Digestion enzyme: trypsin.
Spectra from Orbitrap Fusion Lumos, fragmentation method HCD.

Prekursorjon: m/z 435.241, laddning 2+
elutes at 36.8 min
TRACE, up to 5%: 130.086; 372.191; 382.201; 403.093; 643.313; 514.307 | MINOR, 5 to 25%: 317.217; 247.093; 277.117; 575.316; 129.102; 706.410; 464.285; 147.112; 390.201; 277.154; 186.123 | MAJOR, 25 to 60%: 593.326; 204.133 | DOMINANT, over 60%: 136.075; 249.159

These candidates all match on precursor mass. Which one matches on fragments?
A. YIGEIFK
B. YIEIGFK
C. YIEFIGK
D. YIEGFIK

Answer: C
For the b and y ions, the match counts are 4 for A, 5 for B, 7 for C and 5 for D.

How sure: confident, 99%
Fragment assignments:
| m/z | ion |
|---|---|
| 147.112 | y1 |
| 204.133 | y2 |
| 317.217 | y3 |
| 464.285 | y4 |
| 593.326 | y5 |
| 706.410 | y6 |
| 277.154 | b2 |
| 129.102 | y1-H2O |
| 130.086 | y1-NH3 |
| 186.123 | y2-H2O |
| 575.316 | y5-H2O |
| 249.159 | a2 |
| 277.117 | int(EF) |
| 372.191 | int(IEF-H2O) |
| 390.201 | int(IEF) |
| 136.075 | immonium Y |